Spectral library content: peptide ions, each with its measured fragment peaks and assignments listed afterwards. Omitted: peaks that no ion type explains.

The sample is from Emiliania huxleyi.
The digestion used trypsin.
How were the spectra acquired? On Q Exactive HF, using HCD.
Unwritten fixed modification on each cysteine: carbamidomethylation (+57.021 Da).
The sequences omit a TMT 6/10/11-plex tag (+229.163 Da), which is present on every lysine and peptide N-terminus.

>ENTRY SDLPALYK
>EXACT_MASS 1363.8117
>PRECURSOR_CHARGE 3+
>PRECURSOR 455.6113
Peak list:
136.076	40.3 <immonium Y>
230.170	100.0 <intact tag>
317.203	6.9 <b1+>
359.249	1.9 <y1-NH3+>
376.276	63.8 <y1+>
432.229	55.7 <b2+>
517.318	3.6 <a3+>
539.340	32.4 <y2+>
545.314	44.9 <b3+>
642.366	8.4 <b4+>
652.424	5.1 <y3+>
685.408	5.4 <a5+>
713.403	9.7 <b5+>
Estimated confidence: very high, 99%

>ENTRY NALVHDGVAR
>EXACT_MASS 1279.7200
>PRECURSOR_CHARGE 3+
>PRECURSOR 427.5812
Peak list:
110.072	100.0 <immonium H>
112.087	3.4 <immonium R-NH3>
157.097	3.3 <int(GV)>
157.109	1.7 <y1-H2O+>
158.093	12.7 <y1-NH3+>
173.056	1.1 <int(DG)>
175.119	36.6 <y1+>
209.140	1.2 <int(VH-CO)>
228.135	1.9 <int(GVA)>
229.130	14.8 <y2-NH3+>
230.171	26.1 <intact tag>
237.135	3.6 <int(VH)>
246.156	4.4 <y2+>
253.093	13.8 <int(HD)>
272.124	5.3 <int(DGV)>
310.115	1.9 <int(HDG)>
316.219	4.8 <a1+>
327.670	9.2 <y6++>
328.198	1.5 <y3-NH3+>
344.213	32.4 <b1+>
382.735	1.1 <b5++>
385.220	4.0 <y4-NH3+>
387.256	26.6 <a2+>
402.246	59.7 <y4+>
409.183	3.1 <int(VHDG)>
415.251	96.8 <b2+>
440.248	2.8 <b6++>
468.759	2.0 <b7++>
499.262	1.5 <y5-H2O+>
500.246	1.9 <y5-NH3+>
500.340	10.7 <a3+>
511.308	1.1 <b3-NH3+>
517.274	21.6 <y5+>
528.335	58.7 <b3+>
599.409	3.5 <a4+>
627.403	15.4 <b4+>
654.332	6.6 <y6+>
753.399	1.4 <y7+>
Estimated confidence: very high, 99%

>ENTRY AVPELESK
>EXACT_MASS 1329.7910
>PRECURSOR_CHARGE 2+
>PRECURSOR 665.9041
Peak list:
199.108	3.9 <int(PE-CO)>
227.103	5.2 <int(PE)>
230.170	100.0 <intact tag>
273.212	29.6 <a1+>
301.207	82.7 <b1+>
340.187	2.5 <int(PEL)>
372.281	19.9 <a2+>
376.276	19.0 <y1+>
400.276	32.8 <b2+>
445.298	1.3 <y2-H2O+>
463.308	18.9 <y2+>
592.351	6.2 <y3+>
626.371	4.6 <b4+>
705.435	5.0 <y4+>
931.530	20.6 <y6+>
1030.598	2.1 <y7+>
Estimated confidence: very high, 99%

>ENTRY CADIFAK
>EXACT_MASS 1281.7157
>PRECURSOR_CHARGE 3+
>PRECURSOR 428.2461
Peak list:
120.081	100.0 <immonium F>
230.171	89.4 <intact tag>
359.250	2.1 <y1-NH3+>
362.206	3.4 <a1+>
376.276	46.6 <y1+>
390.201	12.1 <b1+>
433.244	3.6 <a2+>
447.313	32.7 <y2+>
461.238	9.9 <b2+>
576.265	42.6 <b3+>
577.355	3.7 <y3-NH3+>
594.382	4.7 <y3+>
661.353	1.4 <a4+>
689.350	2.9 <b4+>
Estimated confidence: high, 95%

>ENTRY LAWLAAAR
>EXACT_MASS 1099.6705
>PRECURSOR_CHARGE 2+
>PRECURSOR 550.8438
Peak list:
112.087	3.1 <immonium R-NH3>
157.109	2.4 <y1-H2O+>
158.093	14.5 <y1-NH3+>
159.092	23.5 <immonium W>
175.119	35.9 <y1+>
214.118	2.4 <int(AAA)>
229.130	5.5 <y2-NH3+>
230.171	100.0 <intact tag>
246.157	1.9 <y2+>
300.166	3.8 <y3-NH3+>
315.260	12.8 <a1+>
343.255	20.4 <b1+>
371.208	6.4 <y4-NH3+>
386.296	2.7 <a2+>
388.231	2.0 <y4+>
414.292	16.7 <b2+>
442.246	2.6 <int(AWLA)>
501.317	1.9 <y5+>
572.378	2.6 <a3+>
600.372	18.5 <b3+>
687.394	3.8 <y6+>
713.456	11.6 <b4+>
758.432	6.1 <y7+>
784.493	7.7 <b5+>
855.531	2.1 <b6+>
Estimated confidence: very high, 99%